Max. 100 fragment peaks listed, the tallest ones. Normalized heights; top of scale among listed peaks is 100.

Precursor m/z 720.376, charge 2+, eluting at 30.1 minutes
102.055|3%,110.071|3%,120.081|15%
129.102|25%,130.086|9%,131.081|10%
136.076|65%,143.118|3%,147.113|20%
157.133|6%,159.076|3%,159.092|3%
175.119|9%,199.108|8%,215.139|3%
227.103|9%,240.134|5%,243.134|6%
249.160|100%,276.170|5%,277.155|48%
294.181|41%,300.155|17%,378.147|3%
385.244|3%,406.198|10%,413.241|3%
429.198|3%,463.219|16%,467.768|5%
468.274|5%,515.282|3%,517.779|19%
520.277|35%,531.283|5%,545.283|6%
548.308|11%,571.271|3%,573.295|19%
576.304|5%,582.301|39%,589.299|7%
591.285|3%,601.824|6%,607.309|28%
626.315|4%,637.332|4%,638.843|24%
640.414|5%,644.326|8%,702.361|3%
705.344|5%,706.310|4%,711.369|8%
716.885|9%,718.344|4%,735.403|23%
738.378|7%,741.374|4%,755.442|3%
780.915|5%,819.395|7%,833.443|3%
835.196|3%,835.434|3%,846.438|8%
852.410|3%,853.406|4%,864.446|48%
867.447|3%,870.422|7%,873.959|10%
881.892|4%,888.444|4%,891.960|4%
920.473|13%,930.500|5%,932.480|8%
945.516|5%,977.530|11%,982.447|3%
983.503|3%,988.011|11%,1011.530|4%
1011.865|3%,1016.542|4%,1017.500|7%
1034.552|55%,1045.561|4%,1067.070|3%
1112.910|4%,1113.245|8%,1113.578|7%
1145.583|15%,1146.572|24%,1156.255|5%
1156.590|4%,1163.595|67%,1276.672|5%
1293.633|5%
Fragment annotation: 102.055 -> imm. E; 120.081 -> imm. F; 129.102 -> y1-H2O; 130.086 -> y1-NH3; 136.076 -> imm. Y; 147.113 -> y1; 199.108 -> internal-PE-CO; 215.139 -> internal-LE-CO; 227.103 -> internal-PE; 243.134 -> internal-LE; 249.160 -> a2; 276.170 -> y2-H2O; 277.155 -> b2; 294.181 -> y2; 300.155 -> internal-LEG; 406.198 -> b3; 413.241 -> internal-LEGI; 429.198 -> internal-EGIE; 463.219 -> b4; 517.779 -> y9²⁺; 520.277 -> y4; 548.308 -> a5; 573.295 -> y10-H2O²⁺; 576.304 -> b5; 582.301 -> y10²⁺; 589.299 -> y5-H2O; 607.309 -> y5; 638.843 -> y11²⁺; 705.344 -> b6; 711.369 -> p-H2O²⁺; 735.403 -> y6; 833.443 -> b7; 846.438 -> y7-H2O; 864.446 -> y7; 920.473 -> b8; 977.530 -> y8; 1016.542 -> y9-H2O; 1034.552 -> y9; 1145.583 -> y10-H2O; 1146.572 -> b10; 1163.595 -> y10; 1276.672 -> y11; 1293.633 -> b11
Candidate peptides:
  YLEGIEKSPEFK | very high
Modifications: none
Molecular formula: C67H102N14O21
Intensity explained: 76%
Cleavage: one end was not made by the enzyme
Order not shown by the fragments: P9-E10

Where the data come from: This sample is of Akkermansia muciniphila ATCC BAA-835 origin. Sample conditions: strain: MucT (ATCC BAA-835); material: cells; medium: basal medium; treatment: vehicle control; time: 12 h. Protease: trypsin. Instrument: Orbitrap Exploris 480, HCD.